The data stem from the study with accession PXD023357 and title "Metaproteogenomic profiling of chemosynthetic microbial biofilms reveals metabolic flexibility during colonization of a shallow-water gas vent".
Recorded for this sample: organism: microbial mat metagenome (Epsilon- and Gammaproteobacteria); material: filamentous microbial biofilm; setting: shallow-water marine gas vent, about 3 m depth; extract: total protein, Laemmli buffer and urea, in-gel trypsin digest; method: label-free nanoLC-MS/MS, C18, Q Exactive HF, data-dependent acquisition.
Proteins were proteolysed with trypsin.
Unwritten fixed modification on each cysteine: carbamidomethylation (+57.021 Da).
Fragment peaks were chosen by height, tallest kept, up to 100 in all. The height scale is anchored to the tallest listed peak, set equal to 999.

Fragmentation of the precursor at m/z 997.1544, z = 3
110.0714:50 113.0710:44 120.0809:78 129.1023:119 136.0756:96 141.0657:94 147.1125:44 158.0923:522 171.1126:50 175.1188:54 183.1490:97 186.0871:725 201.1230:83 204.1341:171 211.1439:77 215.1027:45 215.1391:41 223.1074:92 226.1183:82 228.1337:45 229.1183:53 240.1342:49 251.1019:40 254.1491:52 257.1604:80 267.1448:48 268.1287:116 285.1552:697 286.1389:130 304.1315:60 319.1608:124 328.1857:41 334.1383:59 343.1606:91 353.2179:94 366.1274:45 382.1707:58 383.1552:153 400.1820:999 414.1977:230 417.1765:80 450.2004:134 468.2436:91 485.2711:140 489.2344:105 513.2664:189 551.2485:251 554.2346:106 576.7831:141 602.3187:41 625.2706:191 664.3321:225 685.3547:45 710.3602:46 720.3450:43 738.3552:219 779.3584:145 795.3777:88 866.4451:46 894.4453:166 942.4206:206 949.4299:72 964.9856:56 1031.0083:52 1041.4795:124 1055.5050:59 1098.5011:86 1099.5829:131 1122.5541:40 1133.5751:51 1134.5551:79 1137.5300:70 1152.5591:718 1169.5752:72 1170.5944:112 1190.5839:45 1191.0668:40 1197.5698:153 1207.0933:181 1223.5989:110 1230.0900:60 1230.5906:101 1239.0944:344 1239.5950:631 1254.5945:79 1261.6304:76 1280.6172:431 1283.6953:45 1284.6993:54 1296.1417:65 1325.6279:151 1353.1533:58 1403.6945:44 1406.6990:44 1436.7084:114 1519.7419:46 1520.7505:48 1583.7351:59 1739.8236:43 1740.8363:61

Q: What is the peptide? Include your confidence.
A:
1) NAVDIPGFDHALGVM(ox)GVGAPLYDLTMDGK	confident

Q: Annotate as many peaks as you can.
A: 400.1820 (b4) | 186.0871 (b2) | 1152.5591 (y10) | 285.1552 (b3) | 1239.5950 (y24++ 13C) | 158.0923 (a2) | 1280.6172 (y12) | 1239.0944 (y24++) | 551.2485 (y5) | 664.3321 (y6) | 942.4206 (y8) | 625.2706 (PGFDHA internal) | 513.2664 (b5) | 1207.0933 (y24-CH4SO++) | 204.1341 (y2) | 383.1552 (b4-NH3) | 779.3584 (y7) | 576.7831 (y10++) | 485.2711 (a5) | 450.2004 (y4) | 286.1389 (AVD internal) | 319.1608 (y3) | 129.1023 (y1-H2O) | 268.1287 (b3-NH3) | 1436.7084 (y14) | 1223.5989 (y11) | 554.2346 (PGFDH internal) | 489.2344 (PLYD internal) | 1230.5906 (y24-NH3++) | 183.1490 (IP-CO internal) | 136.0756 (Y immonium) | 201.1230 (DI-CO internal) | 226.1183 (GAP internal) | 417.1765 (PGFD internal) | 257.1604 (a3) | 1134.5551 (y10-H2O) | 120.0809 (F immonium) | 211.1439 (IP internal) | 1261.6304 (b25-H2O++) | 1137.5300 (b11) | 1740.8363 (y17 13C) | 1230.0900 (y24-H2O++) | 304.1315 (GVM(ox) internal) | 1583.7351 (y15) | 1055.5050 (y9) | 382.1707 (b4-H2O) | 1353.1533 (y26++) | 229.1183 (DI internal) | 1031.0083 (y20++) | 110.0714 (H immonium) | 171.1126 (AV internal) | 1520.7505 (y15-CH4SO 13C) | 267.1448 (b3-H2O) | 1519.7419 (y15-CH4SO) | 228.1337 (VGA internal) | 215.1027 (VD internal) | 147.1125 (y1) | 1406.6990 (b14) | 1739.8236 (y17) | 215.1391 (LT internal) | 328.1857 (VDI internal) | 602.3187 (PLYDL internal)

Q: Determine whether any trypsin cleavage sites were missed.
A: No missed cleavages.

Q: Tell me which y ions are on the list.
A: y1, y2, y3, y4, y5, y6, y7, y8, y9, y10, y11, y12, y14, y15, y17, y20, y24 and y26.